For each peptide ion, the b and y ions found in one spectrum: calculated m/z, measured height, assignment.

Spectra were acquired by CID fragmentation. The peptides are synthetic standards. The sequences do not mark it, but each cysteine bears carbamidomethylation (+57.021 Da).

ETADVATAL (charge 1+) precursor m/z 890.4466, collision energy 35
474.292 | 1 (y5)
516.230 | 9 (b5)
587.267 | 17 (b6)
589.319 | 2 (y6)
660.356 | 3 (y7)
688.315 | 21 (b7)
759.352 | 100 (b8)

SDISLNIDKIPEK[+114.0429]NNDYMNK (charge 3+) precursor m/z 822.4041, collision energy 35
261.156 | 2 (y2)
316.150 | 5 (b3)
392.196 | 2 (y3)
403.182 | 3 (b4)
493.761 | 1 (b9 2+)
516.266 | 3 (b5)
550.303 | 1 (b10 2+)
555.260 | 10 (y4)
570.759 | 6 (y8 2+)
630.309 | 4 (b6)
635.280 | 2 (y9 2+)
670.286 | 4 (y5)
683.806 | 100 (y10 2+)
740.348 | 6 (y11 2+)
743.393 | 9 (b7)
784.329 | 22 (y6)
804.396 | 31 (y12 2+)
841.441 | 3 (b14 2+)
858.420 | 3 (b8)
861.909 | 19 (y13 2+)
898.372 | 10 (y7)
918.451 | 26 (y14 2+)
955.976 | 3 (b16 2+)
975.473 | 72 (y15 2+)
986.515 | 8 (b9)
1032.015 | 17 (y16 2+)
1037.508 | 4 (b17 2+)
1075.531 | 23 (y17 2+)
1099.599 | 40 (b10)
1103.028 | 3 (b18 2+)
1132.073 | 2 (y18 2+)
1140.510 | 4 (y8)
1160.050 | 4 (b19 2+)
1189.586 | 2 (y19 2+)
1269.553 | 2 (y9)
1325.695 | 2 (b12)
1366.606 | 12 (y10)
1479.690 | 1 (y11)

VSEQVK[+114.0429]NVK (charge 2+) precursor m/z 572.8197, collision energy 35
187.108 | 9 (b2)
246.181 | 11 (y2)
316.150 | 3 (b3)
351.219 | 2 (y5 2+)
360.224 | 60 (y3)
415.248 | 8 (y6 2+)
444.209 | 18 (b4)
450.233 | 9 (b7 2+)
479.769 | 51 (y7 2+)
499.767 | 3 (b8 2+)
523.285 | 89 (y8 2+)
543.277 | 39 (b5)
602.362 | 100 (y4)
701.430 | 59 (y5)
785.415 | 39 (b6)
829.489 | 50 (y6)
899.458 | 10 (b7)
958.532 | 30 (y7)
998.527 | 28 (b8)
1045.564 | 9 (y8)

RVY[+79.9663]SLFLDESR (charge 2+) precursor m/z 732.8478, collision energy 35
256.177 | 2 (b2)
262.151 | 33 (y2)
391.194 | 45 (y3)
440.232 | 1 (y7 2+)
499.206 | 3 (b3)
506.221 | 16 (y4)
586.238 | 4 (b4)
602.276 | 5 (b9 2+)
605.263 | 2 (y9 2+)
619.305 | 18 (y5)
645.792 | 1 (b10 2+)
654.797 | 3 (y10 2+)
699.323 | 13 (b5)
766.373 | 13 (y6)
846.391 | 26 (b6)
879.457 | 7 (y7)
959.475 | 29 (b7)
966.489 | 4 (y8)
1074.502 | 100 (b8)
1203.545 | 47 (b9)
1209.519 | 6 (y9)
1290.577 | 3 (b10)
1308.587 | 9 (y10)

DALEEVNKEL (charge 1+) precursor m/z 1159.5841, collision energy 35
389.239 | 2 (y3)
429.198 | 3 (b4)
503.282 | 9 (y4)
558.241 | 12 (b5)
602.351 | 6 (y5)
657.309 | 18 (b6)
731.393 | 8 (y6)
771.352 | 8 (b7)
860.436 | 5 (y7)
899.447 | 8 (b8)
973.520 | 5 (y8)
1028.490 | 100 (b9)
1044.557 | 21 (y9)

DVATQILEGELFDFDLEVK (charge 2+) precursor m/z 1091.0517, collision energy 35
375.224 | 2 (y3)
387.187 | 2 (b4)
488.308 | 16 (y4)
603.335 | 16 (y5)
627.816 | 3 (y10 2+)
628.330 | 37 (b6)
720.848 | 2 (y12 2+)
741.414 | 16 (b7)
750.403 | 33 (y6)
777.390 | 5 (y13 2+)
865.430 | 81 (y7)
870.457 | 56 (b8)
897.962 | 6 (y15 2+)
927.478 | 17 (b9)
948.485 | 9 (y16 2+)
984.004 | 17 (y17 2+)
1012.499 | 100 (y8)
1033.538 | 46 (y18 2+)
1056.521 | 59 (b10)
1125.583 | 64 (y9)
1169.605 | 53 (b11)
1254.625 | 16 (y10)
1311.647 | 100 (y11)
1316.673 | 32 (b12)
1431.700 | 16 (b13)
1440.689 | 48 (y12)
1553.773 | 37 (y13)
1578.769 | 13 (b14)
1666.857 | 22 (y14)
1693.796 | 5 (b15)
1794.916 | 3 (y15)
1806.880 | 7 (b16)
1935.922 | 18 (b17)
1967.001 | 2 (y17)

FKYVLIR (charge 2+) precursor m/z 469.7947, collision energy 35
175.119 | 3 (y1)
276.171 | 26 (b2)
288.203 | 3 (y2)
396.261 | 8 (y6 2+)
401.287 | 9 (y3)
439.234 | 10 (b3)
500.355 | 20 (y4)
538.302 | 3 (b4)
651.386 | 2 (b5)
663.419 | 100 (y5)
764.471 | 2 (b6)

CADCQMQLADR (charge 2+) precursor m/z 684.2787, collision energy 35
232.075 | 13 (b2)
290.146 | 40 (y2)
301.666 | 1 (y5 2+)
347.102 | 29 (b3)
361.183 | 74 (y3)
474.267 | 100 (y4)
507.133 | 15 (b4)
511.231 | 8 (y8 2+)
568.745 | 10 (y9 2+)
602.326 | 72 (y5)
604.263 | 4 (y10 2+)
635.191 | 24 (b5)
733.366 | 81 (y6)
766.232 | 35 (b6)
861.425 | 43 (y7)
894.290 | 44 (b7)
1007.374 | 52 (b8)
1021.455 | 49 (y8)
1078.411 | 38 (b9)
1136.482 | 96 (y9)
1193.438 | 19 (b10)
1207.519 | 4 (y10)

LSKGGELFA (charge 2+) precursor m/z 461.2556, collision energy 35
201.123 | 8 (b2)
237.123 | 31 (y2)
329.218 | 16 (b3)
343.198 | 3 (b7 2+)
350.207 | 6 (y3)
386.240 | 1 (b4)
416.732 | 100 (b8 2+)
443.261 | 11 (b5)
479.250 | 2 (y4)
572.304 | 19 (b6)
593.293 | 5 (y6)
685.388 | 61 (b7)
721.388 | 18 (y7)
808.420 | 10 (y8)
832.456 | 14 (b8)

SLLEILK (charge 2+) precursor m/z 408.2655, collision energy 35
147.113 | 2 (y1)
201.123 | 31 (b2)
260.197 | 2 (y2)
308.207 | 2 (y5 2+)
314.207 | 4 (b3)
364.749 | 1 (y6 2+)
373.281 | 2 (y3)
443.250 | 1 (b4)
502.324 | 12 (y4)
556.334 | 1 (b5)
615.408 | 100 (y5)
669.418 | 4 (b6)

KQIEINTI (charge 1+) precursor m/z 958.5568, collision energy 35
347.193 | 2 (y3)
370.245 | 18 (b3)
460.277 | 2 (y4)
499.287 | 22 (b4)
589.319 | 3 (y5)
612.372 | 100 (b5)
702.403 | 7 (y6)
726.414 | 36 (b6)
827.462 | 85 (b7)
830.462 | 12 (y7)

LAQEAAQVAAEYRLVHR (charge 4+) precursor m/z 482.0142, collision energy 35
185.128 | 4 (b2)
262.669 | 5 (y4 2+)
312.178 | 2 (y2)
313.187 | 2 (b3)
348.530 | 3 (y8 3+)
372.209 | 12 (y9 3+)
405.232 | 14 (y10 3+)
411.246 | 1 (y3)
422.251 | 7 (y6 2+)
442.230 | 27 (b4)
447.918 | 12 (y11 3+)
471.597 | 6 (y12 3+)
486.772 | 1 (y7 2+)
495.276 | 2 (y13 3+)
513.267 | 11 (b5)
522.291 | 61 (y8 2+)
524.330 | 2 (y4)
538.290 | 3 (y14 3+)
557.809 | 100 (y9 2+)
580.976 | 26 (y15 3+)
584.304 | 12 (b6)
604.655 | 5 (y16 3+)
607.344 | 76 (y10 2+)
671.373 | 14 (y11 2+)
701.360 | 14 (b13 2+)
712.362 | 22 (b7)
811.431 | 7 (b8)